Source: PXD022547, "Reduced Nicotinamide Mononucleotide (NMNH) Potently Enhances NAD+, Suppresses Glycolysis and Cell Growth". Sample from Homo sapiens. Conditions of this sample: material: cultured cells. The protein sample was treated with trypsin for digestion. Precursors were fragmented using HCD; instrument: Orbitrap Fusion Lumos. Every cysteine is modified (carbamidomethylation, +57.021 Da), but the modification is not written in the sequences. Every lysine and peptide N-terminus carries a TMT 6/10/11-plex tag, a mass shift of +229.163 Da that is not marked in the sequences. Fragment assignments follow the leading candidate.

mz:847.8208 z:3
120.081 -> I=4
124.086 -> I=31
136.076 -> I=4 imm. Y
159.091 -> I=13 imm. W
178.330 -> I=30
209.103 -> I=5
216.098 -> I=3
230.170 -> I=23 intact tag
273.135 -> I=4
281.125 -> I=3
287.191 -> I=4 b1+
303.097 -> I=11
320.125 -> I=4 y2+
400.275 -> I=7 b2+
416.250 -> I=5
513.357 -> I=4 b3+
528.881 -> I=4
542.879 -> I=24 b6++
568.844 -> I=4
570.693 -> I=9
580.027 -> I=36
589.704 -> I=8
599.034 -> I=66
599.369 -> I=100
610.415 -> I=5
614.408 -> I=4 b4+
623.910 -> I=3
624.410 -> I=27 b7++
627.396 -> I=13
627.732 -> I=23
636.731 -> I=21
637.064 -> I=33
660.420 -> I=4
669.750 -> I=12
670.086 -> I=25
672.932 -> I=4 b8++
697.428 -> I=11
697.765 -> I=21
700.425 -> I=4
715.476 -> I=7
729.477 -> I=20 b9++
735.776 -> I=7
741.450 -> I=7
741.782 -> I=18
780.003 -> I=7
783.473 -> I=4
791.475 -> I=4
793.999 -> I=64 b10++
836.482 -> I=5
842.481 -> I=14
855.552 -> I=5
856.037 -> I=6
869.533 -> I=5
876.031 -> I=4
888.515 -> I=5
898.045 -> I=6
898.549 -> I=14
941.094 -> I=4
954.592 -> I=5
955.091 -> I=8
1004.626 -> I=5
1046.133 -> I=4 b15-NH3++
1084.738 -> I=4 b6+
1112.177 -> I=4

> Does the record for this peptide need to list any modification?
No, there is none to report.

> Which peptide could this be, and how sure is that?
1) GILTLKYPIEHGIITNWD, probability 99%

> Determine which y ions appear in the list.
y2.

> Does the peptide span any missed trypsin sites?
Missed after K6; count 1.